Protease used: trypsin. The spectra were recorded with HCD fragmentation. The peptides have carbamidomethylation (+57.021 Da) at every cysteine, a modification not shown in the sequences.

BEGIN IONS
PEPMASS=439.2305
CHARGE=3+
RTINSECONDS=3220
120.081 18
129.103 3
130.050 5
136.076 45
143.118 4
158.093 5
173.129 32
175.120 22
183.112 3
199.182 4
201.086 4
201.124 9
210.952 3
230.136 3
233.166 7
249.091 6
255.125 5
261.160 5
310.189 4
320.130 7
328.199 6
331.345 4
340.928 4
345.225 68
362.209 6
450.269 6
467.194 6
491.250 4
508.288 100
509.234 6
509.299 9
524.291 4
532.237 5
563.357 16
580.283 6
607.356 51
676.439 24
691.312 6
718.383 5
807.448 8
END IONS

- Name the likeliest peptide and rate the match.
  IFTM(ox)AEVYGIR
Probability correct: 99%

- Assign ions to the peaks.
  Imm-F: 120.081
Imm-Y: 136.076
y1-NH3: 158.093
y1: 175.120
AE internal: 201.086
a2: 233.166
TM(ox) internal: 249.091
b2: 261.160
TM(ox)A internal: 320.130
y3-NH3: 328.199
y3: 345.225
b3: 362.209
FTM(ox)A internal: 467.194
y4: 508.288
b5: 580.283
y5: 607.356
b6-H2O: 691.312
y6-H2O: 718.383
y7: 807.448

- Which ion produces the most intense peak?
  m/z 508.288: y4, the last 4 residues (YGIR), charge 1+.

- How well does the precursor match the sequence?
  Theory gives m/z 439.2287; the error is then +4.1 ppm.

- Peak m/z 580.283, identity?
  m/z 580.283 is assigned as b5, that is, the first 5 residues (IFTMA), charge 1+.